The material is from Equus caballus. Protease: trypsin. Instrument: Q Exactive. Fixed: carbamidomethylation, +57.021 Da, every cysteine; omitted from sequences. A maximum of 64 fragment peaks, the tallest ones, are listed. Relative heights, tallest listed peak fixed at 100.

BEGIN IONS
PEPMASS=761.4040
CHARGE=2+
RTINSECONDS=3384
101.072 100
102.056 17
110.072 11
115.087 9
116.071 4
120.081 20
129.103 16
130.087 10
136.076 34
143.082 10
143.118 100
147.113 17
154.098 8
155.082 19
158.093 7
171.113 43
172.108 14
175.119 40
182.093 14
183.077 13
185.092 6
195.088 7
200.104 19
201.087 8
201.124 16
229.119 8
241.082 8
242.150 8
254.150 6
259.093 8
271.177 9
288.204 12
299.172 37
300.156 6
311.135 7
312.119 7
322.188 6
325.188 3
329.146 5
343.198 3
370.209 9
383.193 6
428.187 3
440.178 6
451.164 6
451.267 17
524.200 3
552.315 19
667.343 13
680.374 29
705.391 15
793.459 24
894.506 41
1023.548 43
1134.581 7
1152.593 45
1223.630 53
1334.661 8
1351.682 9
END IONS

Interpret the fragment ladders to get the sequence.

Since the precursor at m/z 761.4040 has charge 2+, its neutral mass is 1520.793 Da.

Take water plus a proton (19.018) as the start and read the y series from the C-terminus:
y1 175.119: +156.101 = R
y2 288.204: +113.085 = L/I
y3 451.267: +163.063 = Y
y4 552.315: +101.048 = T
y5 680.374: +128.059 = Q
y6 793.459: +113.085 = L/I
y7 894.506: +101.047 = T
y8 1023.548: +129.042 = E
y9 1152.593: +129.045 = E
y10 1223.630: +71.037 = A
y11 1351.682: +128.052 = Q
The whole peptide (MH+) lies 170.12 above the last y ion, matching perhaps A + V, or G + L/I (order unknown)

b ions, from the N-terminus, starting at a proton (1.007):
b2 171.113: +170.106 = perhaps A + V, or G + L/I (order unknown)
b3 299.172: +128.059 = Q
b4 370.209: +71.037 = A

So far the sequence reads {170.106}QAEETLQTYLR, with masses in place of the unread parts. Mass does not tell L from I, so L stands for either.

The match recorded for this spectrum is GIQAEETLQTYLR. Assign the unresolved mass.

- GI: calculated 170.106, observed 170.106
The whole peptide comes to 1520.783 Da, against 1520.793 measured.

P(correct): 99%
Explained peaks: 175.119 is y1, 288.204 is y2, 451.267 is y3, 552.315 is y4, 680.374 is y5, 793.459 is y6, 894.506 is y7, 1023.548 is y8, 1152.593 is y9, 1223.630 is y10, 1351.682 is y11, 171.113 is b2, 299.172 is b3, 370.209 is b4, 158.093 is y1-NH3, 1134.581 is y9-H2O, 1334.661 is y11-NH3, 667.343 is y11-H2O++, 143.118 is a2, 271.177 is a3, 172.108 is QA-CO internal, 183.077 is AE-H2O internal, 200.104 is QA internal, 201.087 is AE internal, 241.082 is EE-H2O internal, 242.150 is IQ internal, 259.093 is EE internal, 311.135 is QAE-H2O internal, 325.188 is TLQ-H2O internal, 329.146 is QAE internal, 343.198 is TLQ internal, 101.072 is immonium Q, 102.056 is immonium E, 136.076 is immonium Y